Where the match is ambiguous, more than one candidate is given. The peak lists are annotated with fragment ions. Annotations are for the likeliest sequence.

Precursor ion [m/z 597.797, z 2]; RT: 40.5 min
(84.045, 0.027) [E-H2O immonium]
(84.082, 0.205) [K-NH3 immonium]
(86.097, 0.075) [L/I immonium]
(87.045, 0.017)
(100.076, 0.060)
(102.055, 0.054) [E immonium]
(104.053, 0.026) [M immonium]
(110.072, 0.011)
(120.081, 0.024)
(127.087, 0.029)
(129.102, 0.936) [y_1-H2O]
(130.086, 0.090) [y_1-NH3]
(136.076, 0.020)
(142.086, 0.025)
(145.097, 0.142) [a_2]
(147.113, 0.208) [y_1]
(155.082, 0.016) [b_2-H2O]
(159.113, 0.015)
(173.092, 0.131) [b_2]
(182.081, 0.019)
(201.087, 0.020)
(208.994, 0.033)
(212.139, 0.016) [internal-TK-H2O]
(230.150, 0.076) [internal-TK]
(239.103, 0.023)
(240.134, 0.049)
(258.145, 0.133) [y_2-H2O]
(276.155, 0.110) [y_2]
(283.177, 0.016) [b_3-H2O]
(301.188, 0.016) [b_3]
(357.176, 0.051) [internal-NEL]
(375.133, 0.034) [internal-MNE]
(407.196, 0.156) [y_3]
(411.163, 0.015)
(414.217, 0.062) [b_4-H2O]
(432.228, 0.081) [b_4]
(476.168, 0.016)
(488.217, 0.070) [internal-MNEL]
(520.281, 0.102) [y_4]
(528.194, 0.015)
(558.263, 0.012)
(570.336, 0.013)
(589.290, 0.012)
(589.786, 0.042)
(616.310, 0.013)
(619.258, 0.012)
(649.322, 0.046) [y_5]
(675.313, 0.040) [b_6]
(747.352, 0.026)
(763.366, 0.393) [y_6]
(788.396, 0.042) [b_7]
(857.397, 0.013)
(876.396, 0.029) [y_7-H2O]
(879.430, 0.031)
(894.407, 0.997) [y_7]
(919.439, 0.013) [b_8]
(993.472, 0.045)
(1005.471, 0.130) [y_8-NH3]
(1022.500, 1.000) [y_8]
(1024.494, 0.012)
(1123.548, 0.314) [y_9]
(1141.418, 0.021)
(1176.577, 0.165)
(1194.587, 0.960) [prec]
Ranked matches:
- ATKMNELMEK: 99%
Elemental formula: C49H87N13O17S2
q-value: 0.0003
Protein: HAUS augmin-like complex subunit 7 (HAUS7, Q99871)
Protein positions: 349-358
Organism: Homo sapiens
Order taken from the database: none

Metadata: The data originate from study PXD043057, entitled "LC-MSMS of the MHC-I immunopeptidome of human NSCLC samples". This sample is of Homo sapiens origin. Sample details: material: lung tumor tissue; clinical group: non-small cell lung carcinoma; extract: MHC class I immunoprecipitation (W6/32), eluted peptides. Digestion enzyme: none used. Instrument for these spectra: orbitrap.